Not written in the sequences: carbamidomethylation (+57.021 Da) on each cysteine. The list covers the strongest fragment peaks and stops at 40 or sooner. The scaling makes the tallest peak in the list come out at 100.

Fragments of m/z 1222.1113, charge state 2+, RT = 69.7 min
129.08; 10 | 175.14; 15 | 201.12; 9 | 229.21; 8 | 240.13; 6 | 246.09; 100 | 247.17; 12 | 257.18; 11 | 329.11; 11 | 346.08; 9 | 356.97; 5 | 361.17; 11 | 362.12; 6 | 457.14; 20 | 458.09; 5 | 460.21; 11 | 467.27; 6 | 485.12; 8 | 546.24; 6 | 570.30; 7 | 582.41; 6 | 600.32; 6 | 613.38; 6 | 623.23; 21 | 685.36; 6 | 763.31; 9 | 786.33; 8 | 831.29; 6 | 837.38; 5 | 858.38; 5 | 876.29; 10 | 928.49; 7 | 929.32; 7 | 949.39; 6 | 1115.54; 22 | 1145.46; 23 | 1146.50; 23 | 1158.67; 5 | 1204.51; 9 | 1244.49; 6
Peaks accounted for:
- y1, 175.14
- b2, 201.12
- y2-NH3, 229.21
- y2, 246.09
- b3, 329.11
- y3, 361.17
- b4, 457.14
- b4 isotope, 458.09
- y4, 460.21
- b5, 570.30
- b11²⁺, 600.32
- y5, 623.23
- b6, 685.36
- y6, 786.33
- b8, 928.49
- y7, 949.39
- y9, 1145.46
- y10, 1244.49
Proposed peptides:
* AEQQLDKDSAIVPVYYYVN[+0.9840]AR	0.98
Calculated monoisotopic mass: 2442.2067 Da
Precursor error: +0.5 ppm
Measured neutral mass: 2442.208 Da
Stretches of unproven order: A1-E2, K7-D8, S9-I11, P13-V14

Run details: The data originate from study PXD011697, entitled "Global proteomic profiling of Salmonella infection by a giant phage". The sample was sourced from Salmonella phage SPN3US. The sample: material: cells; medium: M9CA medium with glucose. Digest: trypsin. Spectra from Orbitrap Fusion Lumos. Fragment masses are of low resolution, good to about 0.5 m/z.